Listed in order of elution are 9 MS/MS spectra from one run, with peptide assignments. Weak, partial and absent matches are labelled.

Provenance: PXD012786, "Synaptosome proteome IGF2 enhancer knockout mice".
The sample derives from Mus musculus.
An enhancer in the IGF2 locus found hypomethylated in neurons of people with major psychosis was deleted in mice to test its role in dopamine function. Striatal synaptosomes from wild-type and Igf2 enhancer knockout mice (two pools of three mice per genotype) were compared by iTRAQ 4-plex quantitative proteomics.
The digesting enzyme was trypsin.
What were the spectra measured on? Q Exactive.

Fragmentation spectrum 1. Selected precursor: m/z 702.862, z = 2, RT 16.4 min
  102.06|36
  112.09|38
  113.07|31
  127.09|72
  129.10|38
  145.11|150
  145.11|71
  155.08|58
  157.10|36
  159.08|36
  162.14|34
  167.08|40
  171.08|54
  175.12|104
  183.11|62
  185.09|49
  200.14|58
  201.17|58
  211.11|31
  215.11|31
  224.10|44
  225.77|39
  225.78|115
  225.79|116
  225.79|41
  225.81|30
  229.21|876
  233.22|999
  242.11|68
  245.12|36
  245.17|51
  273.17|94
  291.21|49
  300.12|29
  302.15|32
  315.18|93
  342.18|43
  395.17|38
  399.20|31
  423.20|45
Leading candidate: [iTRAQ4plex]-QVESTASAAGPSR
Match confidence: 40%
Other possibilities: none of these (60%)
Assigned peaks:
102.06 Imm-E
112.09 Imm-R-NH3
145.11 tag ion
175.12 y1
245.12 y2-NH3
245.17 a1
273.17 b1
342.18 y3-NH3
399.20 y4-NH3

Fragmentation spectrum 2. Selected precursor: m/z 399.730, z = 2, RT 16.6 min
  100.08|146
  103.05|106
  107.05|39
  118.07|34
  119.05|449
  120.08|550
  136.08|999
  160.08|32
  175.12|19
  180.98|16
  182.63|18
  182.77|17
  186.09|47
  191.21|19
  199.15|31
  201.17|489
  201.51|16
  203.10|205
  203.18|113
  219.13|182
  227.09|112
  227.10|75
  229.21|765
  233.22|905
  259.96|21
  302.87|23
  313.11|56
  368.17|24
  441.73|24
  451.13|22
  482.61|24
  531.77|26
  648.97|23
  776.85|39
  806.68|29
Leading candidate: no reliable match

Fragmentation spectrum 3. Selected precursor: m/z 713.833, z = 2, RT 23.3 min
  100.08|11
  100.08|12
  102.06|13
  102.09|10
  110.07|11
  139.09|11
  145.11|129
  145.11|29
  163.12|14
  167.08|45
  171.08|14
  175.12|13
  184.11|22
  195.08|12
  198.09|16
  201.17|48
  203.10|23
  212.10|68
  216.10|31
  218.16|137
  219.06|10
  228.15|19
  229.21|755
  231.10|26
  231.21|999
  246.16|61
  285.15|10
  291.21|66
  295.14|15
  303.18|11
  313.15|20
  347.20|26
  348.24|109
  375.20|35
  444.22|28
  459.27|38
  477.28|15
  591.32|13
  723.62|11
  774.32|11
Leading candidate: [iTRAQ4plex]-TEC[Methylthio]PNTNEGK[iTRAQ4plex]
Match confidence: 85%
Other possibilities: none of these (15%)
Calculated mass: 1425.6472 Da
Explained intensity: 22%
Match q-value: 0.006
Organism: Mus musculus
Order not shown by the fragments: C3-T6
Assigned peaks:
102.06 Imm-E
145.11 tag ion
218.16 a1
246.16 b1
291.21 y1
347.20 a2
348.24 y2
375.20 b2
459.27 y3-H2O
477.28 y3
591.32 y4

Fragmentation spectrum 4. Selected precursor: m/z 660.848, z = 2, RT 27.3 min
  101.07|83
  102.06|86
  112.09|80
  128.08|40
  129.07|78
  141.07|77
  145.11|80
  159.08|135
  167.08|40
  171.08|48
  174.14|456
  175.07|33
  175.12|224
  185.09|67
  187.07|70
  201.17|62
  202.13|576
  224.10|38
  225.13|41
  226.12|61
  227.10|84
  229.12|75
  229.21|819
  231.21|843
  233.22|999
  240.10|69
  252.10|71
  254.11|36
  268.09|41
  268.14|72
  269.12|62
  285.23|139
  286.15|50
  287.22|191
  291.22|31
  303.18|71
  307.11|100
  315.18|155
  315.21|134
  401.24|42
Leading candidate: [iTRAQ4plex]-GIIDSTTGEQR
Match confidence: 55%
Other possibilities: none of these (45%)
Assigned peaks:
101.07 Imm-Q
102.06 Imm-E
112.09 Imm-R-NH3
145.11 tag ion
174.14 a1
175.12 y1
202.13 b1
286.15 y2-NH3
287.22 a2
303.18 y2
315.21 b2

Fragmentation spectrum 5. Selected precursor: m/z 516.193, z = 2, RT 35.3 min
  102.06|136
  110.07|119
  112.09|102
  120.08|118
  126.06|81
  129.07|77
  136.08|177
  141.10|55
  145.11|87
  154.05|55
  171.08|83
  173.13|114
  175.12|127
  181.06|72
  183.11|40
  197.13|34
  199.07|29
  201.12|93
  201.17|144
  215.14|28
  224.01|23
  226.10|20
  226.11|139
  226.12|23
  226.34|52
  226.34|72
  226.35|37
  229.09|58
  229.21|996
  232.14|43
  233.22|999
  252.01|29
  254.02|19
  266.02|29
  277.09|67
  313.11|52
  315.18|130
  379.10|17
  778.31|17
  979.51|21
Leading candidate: unidentified

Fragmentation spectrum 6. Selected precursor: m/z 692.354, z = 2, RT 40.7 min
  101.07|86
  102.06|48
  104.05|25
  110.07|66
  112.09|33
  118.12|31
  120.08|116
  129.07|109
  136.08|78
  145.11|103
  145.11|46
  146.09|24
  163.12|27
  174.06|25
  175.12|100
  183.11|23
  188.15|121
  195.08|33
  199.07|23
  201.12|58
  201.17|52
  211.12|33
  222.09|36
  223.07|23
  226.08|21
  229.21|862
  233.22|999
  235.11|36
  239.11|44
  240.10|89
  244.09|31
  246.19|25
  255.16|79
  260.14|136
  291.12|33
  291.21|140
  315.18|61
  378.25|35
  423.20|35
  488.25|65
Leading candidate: [iTRAQ4plex]-DLDFANDASK[iTRAQ4plex]
Match confidence: 45%
Other possibilities: none of these (55%)
Assigned peaks:
120.08 Imm-F
145.11 tag ion
260.14 b1
291.21 y1
378.25 y2
488.25 b3

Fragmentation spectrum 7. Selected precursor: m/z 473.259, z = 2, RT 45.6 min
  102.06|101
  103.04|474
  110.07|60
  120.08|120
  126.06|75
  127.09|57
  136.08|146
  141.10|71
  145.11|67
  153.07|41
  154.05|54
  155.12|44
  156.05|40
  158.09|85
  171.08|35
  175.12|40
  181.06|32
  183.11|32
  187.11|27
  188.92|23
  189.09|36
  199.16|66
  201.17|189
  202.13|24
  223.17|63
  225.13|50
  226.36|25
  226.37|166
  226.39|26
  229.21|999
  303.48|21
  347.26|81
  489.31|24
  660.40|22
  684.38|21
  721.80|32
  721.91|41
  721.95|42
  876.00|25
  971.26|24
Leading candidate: unknown

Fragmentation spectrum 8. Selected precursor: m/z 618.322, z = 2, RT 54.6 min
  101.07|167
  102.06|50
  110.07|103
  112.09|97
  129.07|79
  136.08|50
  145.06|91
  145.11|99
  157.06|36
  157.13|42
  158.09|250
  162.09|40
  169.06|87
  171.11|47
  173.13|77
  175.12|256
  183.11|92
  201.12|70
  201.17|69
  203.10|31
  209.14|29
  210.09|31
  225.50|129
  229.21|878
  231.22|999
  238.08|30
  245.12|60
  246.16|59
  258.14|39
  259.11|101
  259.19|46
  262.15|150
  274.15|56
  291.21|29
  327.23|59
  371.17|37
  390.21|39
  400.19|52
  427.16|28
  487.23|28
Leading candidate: [iTRAQ4plex]-EGSSIGAIDSR
Match confidence: 60%
Other possibilities: none of these (40%)
Assigned peaks:
102.06 Imm-E
112.09 Imm-R-NH3
145.11 tag ion
158.09 y1-NH3
175.12 y1
245.12 y2-NH3
246.16 a1
258.14 internal SIG
262.15 y2
274.15 b1
390.21 a3
400.19 b3-H2O
487.23 b4-H2O

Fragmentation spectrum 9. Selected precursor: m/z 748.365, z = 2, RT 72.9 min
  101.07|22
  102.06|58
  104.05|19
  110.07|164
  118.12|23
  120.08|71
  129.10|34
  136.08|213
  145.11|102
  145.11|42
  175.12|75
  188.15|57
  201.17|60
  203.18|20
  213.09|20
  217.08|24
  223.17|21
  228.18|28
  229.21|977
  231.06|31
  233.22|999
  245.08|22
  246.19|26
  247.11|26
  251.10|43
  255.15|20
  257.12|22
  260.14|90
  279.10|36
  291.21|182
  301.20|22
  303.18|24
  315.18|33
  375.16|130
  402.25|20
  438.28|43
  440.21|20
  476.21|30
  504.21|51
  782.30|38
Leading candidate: [iTRAQ4plex]-DDEYDYLFK[iTRAQ4plex]
Match confidence: 85%
Other possibilities: none of these (15%)
Calculated mass: 1494.7122 Da
Explained intensity: 26%
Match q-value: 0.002
Order not shown by the fragments: Y4-D5, Y6-L7
Assigned peaks:
102.06 Imm-E
120.08 Imm-F
136.08 Imm-Y
145.11 tag ion
260.14 b1
291.21 y1
375.16 b2
438.28 y2
476.21 a3
504.21 b3
782.30 b5